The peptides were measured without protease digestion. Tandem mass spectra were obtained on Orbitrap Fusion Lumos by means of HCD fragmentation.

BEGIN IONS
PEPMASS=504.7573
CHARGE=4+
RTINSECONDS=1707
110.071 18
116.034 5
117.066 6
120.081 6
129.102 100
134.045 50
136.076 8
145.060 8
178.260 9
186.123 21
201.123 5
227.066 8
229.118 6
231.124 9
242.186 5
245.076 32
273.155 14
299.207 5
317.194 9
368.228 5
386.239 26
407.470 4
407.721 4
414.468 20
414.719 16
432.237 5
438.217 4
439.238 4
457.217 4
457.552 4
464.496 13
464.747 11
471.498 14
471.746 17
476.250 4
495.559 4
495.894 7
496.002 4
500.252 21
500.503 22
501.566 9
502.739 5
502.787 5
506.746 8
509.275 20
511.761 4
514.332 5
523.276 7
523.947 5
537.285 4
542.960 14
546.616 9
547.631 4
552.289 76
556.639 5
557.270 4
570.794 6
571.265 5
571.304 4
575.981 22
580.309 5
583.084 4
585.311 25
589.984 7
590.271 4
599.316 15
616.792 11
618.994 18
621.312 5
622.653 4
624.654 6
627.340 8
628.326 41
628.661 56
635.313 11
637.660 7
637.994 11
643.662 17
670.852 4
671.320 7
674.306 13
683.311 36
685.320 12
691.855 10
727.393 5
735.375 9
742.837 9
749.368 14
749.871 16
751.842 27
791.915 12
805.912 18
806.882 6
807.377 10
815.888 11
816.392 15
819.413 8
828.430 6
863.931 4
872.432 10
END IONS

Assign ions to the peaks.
{"134.045": "y1 +D", "590.271": "y9²⁺", "683.311": "y10²⁺ +W", "751.842": "y11²⁺ +H", "501.566": "y11³⁺", "815.888": "y12²⁺ +K", "872.432": "y13²⁺ +I", "624.654": "y14³⁺ +K", "643.662": "y15³⁺ +G", "145.060": "b2 +SG", "273.155": "b3 +K", "386.239": "b4 +I", "514.332": "b5 +K", "509.275": "b12³⁺", "552.289": "b13³⁺ +E", "585.311": "b14³⁺ +V", "628.326": "b15³⁺ +E", "116.034": "y1-H2O", "245.076": "y2-H2O", "674.306": "y10-H2O²⁺", "742.837": "y11-H2O²⁺", "806.882": "y12-H2O²⁺", "807.377": "y12-NH3²⁺", "368.228": "b4-H2O", "317.194": "b6-H2O²⁺", "819.413": "b13-NH3²⁺", "117.066": "a2", "500.252": "prec-H2O⁴⁺", "500.503": "prec-NH3⁴⁺", "186.123": "int. GK", "201.123": "int. EV-CO", "229.118": "int. EV", "242.186": "int. KI", "299.207": "int. GKI", "110.071": "Imm-H", "120.081": "Imm-F", "628.661": "b15³⁺ 13C", "816.392": "y12²⁺ 13C"}

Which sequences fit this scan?
SGKIKHWNRFRDEVED [very high]

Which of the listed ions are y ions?
y1, y9, y10, y11, y12, y13, y14 and y15.

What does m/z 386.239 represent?
At m/z 386.239: b4, corresponding to the first 4 residues (SGKI), charge 1+.

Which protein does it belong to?
Testican-2 (SPOCK2, Q92563), residues 52 to 67.